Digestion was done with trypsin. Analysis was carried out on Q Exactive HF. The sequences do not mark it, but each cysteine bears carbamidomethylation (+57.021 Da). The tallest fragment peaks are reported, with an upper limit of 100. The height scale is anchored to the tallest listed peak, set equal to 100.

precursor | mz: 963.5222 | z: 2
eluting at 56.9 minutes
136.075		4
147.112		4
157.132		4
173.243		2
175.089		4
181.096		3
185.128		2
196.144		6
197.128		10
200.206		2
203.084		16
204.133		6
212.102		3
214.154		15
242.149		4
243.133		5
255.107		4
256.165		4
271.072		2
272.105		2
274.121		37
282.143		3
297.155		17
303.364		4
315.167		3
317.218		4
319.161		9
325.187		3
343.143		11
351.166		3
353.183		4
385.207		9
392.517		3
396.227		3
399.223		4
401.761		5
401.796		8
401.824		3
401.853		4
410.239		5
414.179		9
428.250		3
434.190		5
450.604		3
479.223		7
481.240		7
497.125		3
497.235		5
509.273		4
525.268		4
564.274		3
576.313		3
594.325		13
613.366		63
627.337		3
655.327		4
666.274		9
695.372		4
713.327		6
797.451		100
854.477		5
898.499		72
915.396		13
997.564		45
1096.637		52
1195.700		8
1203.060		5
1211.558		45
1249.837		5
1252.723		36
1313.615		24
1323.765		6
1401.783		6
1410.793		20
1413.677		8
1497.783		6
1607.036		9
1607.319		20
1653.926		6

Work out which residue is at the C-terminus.
Lysine, written K.

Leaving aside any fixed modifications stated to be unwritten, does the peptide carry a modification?
Modifications to report: none.

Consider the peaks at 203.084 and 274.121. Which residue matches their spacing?
With a residue mass of 71.037, alanine (A) matches the gap of 71.037.

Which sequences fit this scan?
MAALESAGVVVTPSPAQIGK [0.99]

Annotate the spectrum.
y1 at 147.112, y2 at 204.133, y3 at 317.218, y6 at 613.366, y8 at 797.451, y9 at 898.499, y10 at 997.564, y11 at 1096.637, y12 at 1195.700, y13 at 1252.723, y14 at 1323.765, y15 at 1410.793, b2 at 203.084, b3 at 274.121, y4-NH3 at 428.250, b8-H2O at 713.327, a2 at 175.089, int AL-CO at 157.132, int AL at 185.128, int LE at 243.133, int AAL at 256.165, int PSP at 282.143, int PAQ at 297.155, int SAGV at 315.167, int PSPA at 353.183, int AALE at 385.207, int PAQI at 410.239, int PSPAQ at 481.240, int PSPAQI at 594.325
Likely co-fragmented peptide: QIGNTVTPTVTFTMDGDK/2 at m/z 962.97, with b2 at 242.149, y3 at 319.161, y4 at 434.190, y6 at 666.274, y11 at 1211.558